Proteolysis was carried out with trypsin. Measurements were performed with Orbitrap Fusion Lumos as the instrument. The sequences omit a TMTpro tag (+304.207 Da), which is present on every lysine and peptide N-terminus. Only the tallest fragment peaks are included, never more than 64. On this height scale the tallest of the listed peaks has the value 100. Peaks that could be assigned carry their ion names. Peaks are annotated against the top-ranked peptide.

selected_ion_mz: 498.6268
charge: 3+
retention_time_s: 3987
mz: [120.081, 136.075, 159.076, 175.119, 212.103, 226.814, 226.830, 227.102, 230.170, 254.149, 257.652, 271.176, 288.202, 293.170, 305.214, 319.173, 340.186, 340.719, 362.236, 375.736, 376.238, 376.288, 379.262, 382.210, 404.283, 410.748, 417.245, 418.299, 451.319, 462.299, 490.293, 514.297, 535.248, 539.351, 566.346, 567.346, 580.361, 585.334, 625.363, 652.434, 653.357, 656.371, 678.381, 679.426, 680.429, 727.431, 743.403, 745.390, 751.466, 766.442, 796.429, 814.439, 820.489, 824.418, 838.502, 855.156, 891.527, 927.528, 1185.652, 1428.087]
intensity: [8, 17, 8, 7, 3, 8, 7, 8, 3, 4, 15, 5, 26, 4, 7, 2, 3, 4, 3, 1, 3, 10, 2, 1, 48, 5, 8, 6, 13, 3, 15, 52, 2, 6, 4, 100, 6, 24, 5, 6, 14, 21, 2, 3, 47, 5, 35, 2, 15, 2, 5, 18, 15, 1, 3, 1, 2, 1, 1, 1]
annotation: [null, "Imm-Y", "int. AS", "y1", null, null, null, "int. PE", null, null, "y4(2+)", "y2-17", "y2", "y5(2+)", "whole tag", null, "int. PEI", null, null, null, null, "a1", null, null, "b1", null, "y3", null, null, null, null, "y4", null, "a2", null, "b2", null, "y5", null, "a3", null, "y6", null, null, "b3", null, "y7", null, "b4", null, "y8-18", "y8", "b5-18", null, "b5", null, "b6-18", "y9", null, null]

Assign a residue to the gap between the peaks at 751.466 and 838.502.
The gap is 87.036, which matches serine (S), residue mass 87.032.

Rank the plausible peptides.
{"VYLASAAPEIR": "99%"}

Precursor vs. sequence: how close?
Compared with the calculated m/z (498.6264), the error amounts to +0.8 ppm.

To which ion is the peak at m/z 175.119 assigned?
Identity of m/z 175.119: y1 - the last residue (R), charge 1+.